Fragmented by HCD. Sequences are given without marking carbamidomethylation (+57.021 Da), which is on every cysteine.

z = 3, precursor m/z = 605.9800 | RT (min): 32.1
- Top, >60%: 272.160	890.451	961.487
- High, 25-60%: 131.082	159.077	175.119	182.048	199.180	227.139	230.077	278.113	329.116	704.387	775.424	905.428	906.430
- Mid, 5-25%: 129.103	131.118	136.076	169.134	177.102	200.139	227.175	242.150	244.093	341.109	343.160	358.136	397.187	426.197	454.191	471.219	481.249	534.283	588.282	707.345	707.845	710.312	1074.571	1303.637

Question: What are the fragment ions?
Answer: y1 (175.119); y4 (534.283); y6 (704.387); y7 (775.424); y8 (890.451); y9 (961.487); y9++ (481.249); y10 (1074.571); y12 (1303.637); b2 (159.077); b3 (272.160); y13-H2O++ (707.345); y13-NH3++ (707.845); a2 (131.082); internal LL-CO (199.180); internal AK (200.139); internal LL (227.175); internal DN (230.077); internal LQ (242.150); internal QD (244.093); internal DNI (343.160); internal QDN (358.136); internal LQDN (471.219)

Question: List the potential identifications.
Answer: SALLQDNIADAVACAKR (0.90)

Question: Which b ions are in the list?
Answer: b2 and b3.

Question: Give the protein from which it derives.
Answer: Lysozyme C (LYZ, P61626), residues 100 to 116.